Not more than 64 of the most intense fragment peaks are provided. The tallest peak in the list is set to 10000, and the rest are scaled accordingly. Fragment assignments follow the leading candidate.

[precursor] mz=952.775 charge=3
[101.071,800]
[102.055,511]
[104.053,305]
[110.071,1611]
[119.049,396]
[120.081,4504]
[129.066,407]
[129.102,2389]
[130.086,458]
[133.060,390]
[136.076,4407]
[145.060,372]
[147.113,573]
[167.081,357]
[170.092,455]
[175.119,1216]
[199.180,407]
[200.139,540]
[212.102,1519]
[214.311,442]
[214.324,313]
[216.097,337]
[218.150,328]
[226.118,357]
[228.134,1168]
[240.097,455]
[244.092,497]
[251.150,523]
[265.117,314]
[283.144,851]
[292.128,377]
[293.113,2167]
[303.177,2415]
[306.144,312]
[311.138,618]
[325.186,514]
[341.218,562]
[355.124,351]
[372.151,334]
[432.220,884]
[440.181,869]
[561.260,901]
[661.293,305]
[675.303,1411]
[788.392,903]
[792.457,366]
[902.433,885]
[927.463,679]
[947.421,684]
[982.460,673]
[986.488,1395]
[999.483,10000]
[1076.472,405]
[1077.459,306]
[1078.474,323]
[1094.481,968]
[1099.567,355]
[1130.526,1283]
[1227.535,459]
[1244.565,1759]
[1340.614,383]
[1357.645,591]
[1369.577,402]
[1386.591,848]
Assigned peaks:
175.119,y1
303.177,y2
432.220,y3
561.260,y4
675.303,y5
788.392,y6
902.433,y7
999.483,y8
1130.526,y9
1244.565,y10
1357.645,y11
661.293,b5
947.421,b8
1094.481,b9
1386.591,b11
982.460,y8-NH3
1227.535,y10-NH3
1340.614,y11-NH3
1076.472,b9-H2O
1077.459,b9-NH3
1369.577,b11-NH3
200.139,LN-CO internal
212.102,PN internal
216.097,QS internal
228.134,LN internal
244.092,DQ internal
265.117,YE-CO internal
283.144,FY-CO internal
293.113,YE internal
306.144,SAF internal
311.138,FY internal
325.186,PNL internal
341.218,ILN internal
372.151,DQQ internal
440.181,FYE internal
101.071,Q immonium
102.055,E immonium
104.053,M immonium
120.081,F immonium
136.076,Y immonium
Best hit: FNK[Formyl]DQQSAFYEILNMPNLNEEQR [uncertain]; [Formyl]-FNKDQQSAFYEILNMPNLNEEQR [outside chance]
Source protein: Immunoglobulin G-binding protein A (spa, P38507)
Protein positions: 100-122
Precursor neutral mass: 2855.303 Da

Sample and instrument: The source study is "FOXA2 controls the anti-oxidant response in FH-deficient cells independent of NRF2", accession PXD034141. The sample was obtained from Mus musculus. Conditions of this sample: strain: Fh1fl/fl cell line; material: cells; genotype: wild type (Fh1 floxed); treatment: normal IgG pull-down; time: 48 hours culture; extract: RIME immunoprecipitation, on-bead tryptic digest. The digesting enzyme was trypsin. MS2 spectra: HCD, acquired on Q Exactive HF.